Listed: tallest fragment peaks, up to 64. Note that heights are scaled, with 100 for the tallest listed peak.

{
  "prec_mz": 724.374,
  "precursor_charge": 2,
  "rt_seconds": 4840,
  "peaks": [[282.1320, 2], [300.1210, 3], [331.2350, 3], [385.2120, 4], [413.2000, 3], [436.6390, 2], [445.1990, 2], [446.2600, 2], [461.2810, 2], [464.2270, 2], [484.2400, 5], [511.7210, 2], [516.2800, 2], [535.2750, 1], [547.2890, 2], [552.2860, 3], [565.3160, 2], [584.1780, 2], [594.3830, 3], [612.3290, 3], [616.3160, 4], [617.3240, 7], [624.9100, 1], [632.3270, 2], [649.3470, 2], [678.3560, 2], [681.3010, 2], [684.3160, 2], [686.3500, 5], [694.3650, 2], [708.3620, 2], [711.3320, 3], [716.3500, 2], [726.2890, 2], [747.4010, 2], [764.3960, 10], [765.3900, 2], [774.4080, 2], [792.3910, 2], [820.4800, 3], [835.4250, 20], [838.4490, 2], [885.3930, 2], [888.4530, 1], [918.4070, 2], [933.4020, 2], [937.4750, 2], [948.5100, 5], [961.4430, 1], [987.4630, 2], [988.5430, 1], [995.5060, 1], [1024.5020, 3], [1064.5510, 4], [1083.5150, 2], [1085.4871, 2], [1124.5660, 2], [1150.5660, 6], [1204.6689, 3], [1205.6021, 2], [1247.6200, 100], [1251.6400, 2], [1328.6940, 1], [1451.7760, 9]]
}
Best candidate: SLPSDLAFNGDLAK
Confidence in the match: 99%
Close rivals: none in contention
Mods: none
Monoisotopic mass: 1446.7355 Da
Matched intensity: 60%
Cleavages seen: 9 of 13
Organism: Homo sapiens
Residues whose order the peaks leave open: S1-L2, N9-G10, L12-K14
Ions assigned:
y3	331.2350
y4	446.2600
y6	617.3240
y7	764.3960
y8	835.4250
y9	948.5100
y11	1150.5660
y12	1247.6200
b4	385.2120
internal PSD	300.1210
internal LPSD	413.2000
internal PSDLA	484.2400

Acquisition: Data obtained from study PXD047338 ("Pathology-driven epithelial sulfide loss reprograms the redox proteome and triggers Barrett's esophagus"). Material from Homo sapiens was analysed. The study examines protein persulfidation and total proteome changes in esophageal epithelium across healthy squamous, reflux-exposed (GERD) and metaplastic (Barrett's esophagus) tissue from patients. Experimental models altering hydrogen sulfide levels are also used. Biopsies lysed in HEN buffer with NBF-Cl; persulfidated proteins enriched (dimedone-based switch) or total proteome after methanol/chloroform precipitation; trypsin digestion, HLB desalting; nanoLC C18 gradient, timsTOF Pro 2 PASEF DDA; PEAKS Online. Conditions of this sample: material: esophageal biopsy. The sample was digested using trypsin. The mass spectrometer was timsTOF Pro 2.